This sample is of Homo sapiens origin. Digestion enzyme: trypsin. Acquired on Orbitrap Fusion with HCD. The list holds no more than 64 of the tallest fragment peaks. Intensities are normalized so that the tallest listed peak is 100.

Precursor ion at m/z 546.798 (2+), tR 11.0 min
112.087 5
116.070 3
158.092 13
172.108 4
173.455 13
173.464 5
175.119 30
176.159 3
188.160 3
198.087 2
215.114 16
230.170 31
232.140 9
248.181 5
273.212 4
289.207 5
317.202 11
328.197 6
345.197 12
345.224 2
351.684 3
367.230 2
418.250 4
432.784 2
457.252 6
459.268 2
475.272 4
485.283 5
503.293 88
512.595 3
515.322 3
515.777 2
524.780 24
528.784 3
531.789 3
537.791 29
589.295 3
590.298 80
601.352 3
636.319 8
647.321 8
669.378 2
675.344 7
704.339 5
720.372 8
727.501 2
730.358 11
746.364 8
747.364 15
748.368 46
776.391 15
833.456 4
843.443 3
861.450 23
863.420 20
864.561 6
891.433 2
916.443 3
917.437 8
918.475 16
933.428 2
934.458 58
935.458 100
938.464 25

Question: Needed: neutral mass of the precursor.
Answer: 1091.581 Da, the result of (m/z minus 1.00728) times 2.

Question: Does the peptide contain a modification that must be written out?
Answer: Yes: a TMT 6/10/11-plex tag on the N-terminus.

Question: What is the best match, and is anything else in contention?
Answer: (tmt)-STGDGTLGR
ID confidence: 99%

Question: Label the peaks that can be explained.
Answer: 112.087 is imm(R-NH3); 158.092 is y(1)-NH3; 175.119 is y(1); 215.114 is y(2)-NH3; 230.170 is whole tag; 232.140 is y(2); 289.207 is a(1); 317.202 is b(1); 328.197 is y(3)-NH3; 345.224 is y(3); 418.250 is b(2); 475.272 is b(3); 485.283 is y(5)-H2O; 503.293 is y(5); 537.791 is p-H2O^2; 590.298 is b(4); 647.321 is b(5); 675.344 is y(7); 720.372 is a(6); 730.358 is b(6)-H2O; 748.368 is b(6); 776.391 is y(8); 833.456 is a(7); 843.443 is b(7)-H2O; 861.450 is b(7); 918.475 is b(8)

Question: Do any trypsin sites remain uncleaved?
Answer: There are none.